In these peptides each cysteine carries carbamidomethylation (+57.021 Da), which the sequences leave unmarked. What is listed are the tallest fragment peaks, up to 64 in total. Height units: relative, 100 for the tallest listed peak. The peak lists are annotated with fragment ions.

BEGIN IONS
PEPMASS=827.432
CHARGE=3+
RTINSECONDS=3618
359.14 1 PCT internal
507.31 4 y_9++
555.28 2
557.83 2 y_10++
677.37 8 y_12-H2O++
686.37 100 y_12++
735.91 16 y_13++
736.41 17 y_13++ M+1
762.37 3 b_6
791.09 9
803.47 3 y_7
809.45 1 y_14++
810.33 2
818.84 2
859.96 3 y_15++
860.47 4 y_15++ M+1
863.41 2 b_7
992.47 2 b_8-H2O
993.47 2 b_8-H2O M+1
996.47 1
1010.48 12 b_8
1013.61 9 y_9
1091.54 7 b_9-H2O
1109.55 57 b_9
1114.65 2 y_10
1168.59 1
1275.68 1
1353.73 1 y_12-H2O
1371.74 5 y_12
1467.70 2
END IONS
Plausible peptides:
1) LYIDEQTFVPCTPLGIMEILK, 90%
Mods: only the fixed ones
Molecular formula: C114H182N24O33S2
Calculated monoisotopic mass: 2479.2743 Da
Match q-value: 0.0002
Organism: Staphylococcus aureus
Precursor neutral mass: 2479.274 Da
Residues whose order the peaks leave open: L1-Q6, P10-C11, P13-L14, G15-K21

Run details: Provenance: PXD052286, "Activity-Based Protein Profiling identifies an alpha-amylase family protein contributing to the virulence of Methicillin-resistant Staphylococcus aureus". Sample: Staphylococcus aureus. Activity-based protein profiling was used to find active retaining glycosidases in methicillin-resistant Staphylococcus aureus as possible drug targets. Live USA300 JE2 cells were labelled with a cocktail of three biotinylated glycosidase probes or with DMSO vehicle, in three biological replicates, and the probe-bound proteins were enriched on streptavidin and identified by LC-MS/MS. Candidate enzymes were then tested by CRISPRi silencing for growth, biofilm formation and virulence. Experimental condition: strain: USA300 JE2; material: cells; medium: tryptic soy agar with 100 mM MgCl2; time: 24 h growth; extract: streptavidin enrichment of probe-labelled proteins. Proteins were proteolysed with trypsin. Instrument: LTQ Orbitrap (fragmentation by CID).